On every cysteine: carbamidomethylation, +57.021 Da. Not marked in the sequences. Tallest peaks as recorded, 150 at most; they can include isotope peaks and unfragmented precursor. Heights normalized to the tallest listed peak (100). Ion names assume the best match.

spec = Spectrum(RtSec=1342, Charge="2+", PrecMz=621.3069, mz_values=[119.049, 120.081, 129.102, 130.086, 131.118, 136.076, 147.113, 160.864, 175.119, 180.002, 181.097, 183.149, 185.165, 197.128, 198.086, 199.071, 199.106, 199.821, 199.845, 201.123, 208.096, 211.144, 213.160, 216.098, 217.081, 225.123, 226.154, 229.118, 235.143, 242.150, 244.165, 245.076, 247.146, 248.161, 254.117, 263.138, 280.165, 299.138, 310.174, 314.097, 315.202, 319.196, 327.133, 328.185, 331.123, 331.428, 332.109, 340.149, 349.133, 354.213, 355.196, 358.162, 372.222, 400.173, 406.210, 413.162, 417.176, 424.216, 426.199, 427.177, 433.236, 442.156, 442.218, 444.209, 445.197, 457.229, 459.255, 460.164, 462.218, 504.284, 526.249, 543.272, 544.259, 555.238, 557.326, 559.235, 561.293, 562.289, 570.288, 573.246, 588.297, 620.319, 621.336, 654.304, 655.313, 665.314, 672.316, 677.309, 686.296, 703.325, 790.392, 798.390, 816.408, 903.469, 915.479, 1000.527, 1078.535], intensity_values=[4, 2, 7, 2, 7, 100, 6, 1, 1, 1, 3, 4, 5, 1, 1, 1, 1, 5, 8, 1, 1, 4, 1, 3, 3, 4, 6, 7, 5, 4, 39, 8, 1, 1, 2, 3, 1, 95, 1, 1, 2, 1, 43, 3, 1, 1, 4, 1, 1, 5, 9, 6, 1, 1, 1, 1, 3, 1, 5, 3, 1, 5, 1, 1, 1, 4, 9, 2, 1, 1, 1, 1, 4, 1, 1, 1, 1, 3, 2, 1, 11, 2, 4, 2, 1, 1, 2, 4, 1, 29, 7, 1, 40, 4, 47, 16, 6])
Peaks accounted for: y1 (147.113); y2 (244.165); y3 (372.222); y4 (459.255); y5 (588.297); y6 (703.325); y7 (816.408); y8 (915.479); y9 (1078.535); b2 (327.133); b3 (426.199); y1-H2O (129.102); y1-NH3 (130.086); y2-H2O (226.154); y3-H2O (354.213); y3-NH3 (355.196); y5-H2O (570.288); y6-NH3 (686.296); y7-H2O (798.390); a2 (299.138); int VI-CO (185.165); int SQ-H2O (198.086); int ES-H2O (199.071); int ID-CO (201.123); int VI (213.160); int SQ (216.098); int ES (217.081); int ID (229.118); int YV-CO (235.143); int DE (245.076); int YV (263.138); int DES-H2O (314.097); int VID (328.185); int DES (332.109); int IDE-H2O (340.149); int IDE (358.162); int VIDE (457.229); int DESQ (460.164); imm. Y (136.076)
Potential peptides:
1. YYVIDESQPK, secure
Formula: C57H84N12O19
Theoretical neutral mass: 1240.5976 Da
Precursor error: +1.4 ppm
Share of listed intensity explained: 79%
Bonds covered: 9 of 9
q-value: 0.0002
Protein: Glyoxalase domain-containing protein 4 (552722, A0A7M7R9K2)
Protein's organism: Apis mellifera
Neutral mass: 1240.599 Da

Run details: Species of origin: Apis mellifera. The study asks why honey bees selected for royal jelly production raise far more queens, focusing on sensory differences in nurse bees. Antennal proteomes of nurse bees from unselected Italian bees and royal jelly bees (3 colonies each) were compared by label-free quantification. The sample was digested using trypsin. The spectra were recorded on Q Exactive.